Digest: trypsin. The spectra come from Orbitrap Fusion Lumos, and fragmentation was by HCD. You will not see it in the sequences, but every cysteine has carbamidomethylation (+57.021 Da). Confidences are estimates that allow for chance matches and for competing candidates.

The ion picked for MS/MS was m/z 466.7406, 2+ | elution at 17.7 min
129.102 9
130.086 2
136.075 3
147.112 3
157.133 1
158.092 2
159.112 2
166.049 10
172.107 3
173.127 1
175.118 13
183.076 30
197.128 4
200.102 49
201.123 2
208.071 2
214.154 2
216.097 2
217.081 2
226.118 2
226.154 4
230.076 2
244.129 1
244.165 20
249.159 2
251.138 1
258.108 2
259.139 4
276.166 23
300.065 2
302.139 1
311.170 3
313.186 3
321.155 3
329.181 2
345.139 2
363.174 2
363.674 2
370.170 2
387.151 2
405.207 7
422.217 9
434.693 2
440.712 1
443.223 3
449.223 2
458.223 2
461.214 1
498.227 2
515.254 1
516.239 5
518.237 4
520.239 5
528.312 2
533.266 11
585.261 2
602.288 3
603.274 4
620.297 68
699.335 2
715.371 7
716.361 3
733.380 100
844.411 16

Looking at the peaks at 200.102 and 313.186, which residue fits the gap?
The gap equals 113.084 and corresponds to leucine or isoleucine (L/I), which has a residue mass of 113.084.

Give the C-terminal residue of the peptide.
R (arginine).

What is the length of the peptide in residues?
A total of 8 residues.

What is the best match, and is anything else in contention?
AQLSQETR
Match confidence: confident, 99%

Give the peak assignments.
158.09 is y1-NH3+ | 172.11 is a2+ | 173.13 is internal-LS-CO | 175.12 is y1+ | 183.08 is b2-NH3+ | 200.10 is b2+ | 201.12 is internal-LS | 216.10 is internal-SQ | 258.11 is internal-QE | 259.14 is y2-NH3+ | 276.17 is y2+ | 302.14 is y5-NH3++ | 311.17 is internal-QLS-H2O | 313.19 is b3+ | 329.18 is internal-QLS | 345.14 is internal-SQE | 405.21 is y3+ | 422.22 is y7-H2O++ | 458.22 is internal-LSQE | 515.25 is y4-H2O+ | 516.24 is y4-NH3+ | 533.27 is y4+ | 602.29 is y5-H2O+ | 603.27 is y5-NH3+ | 620.30 is y5+ | 715.37 is y6-H2O+ | 716.36 is y6-NH3+ | 733.38 is y6+ | 844.41 is y7-NH3+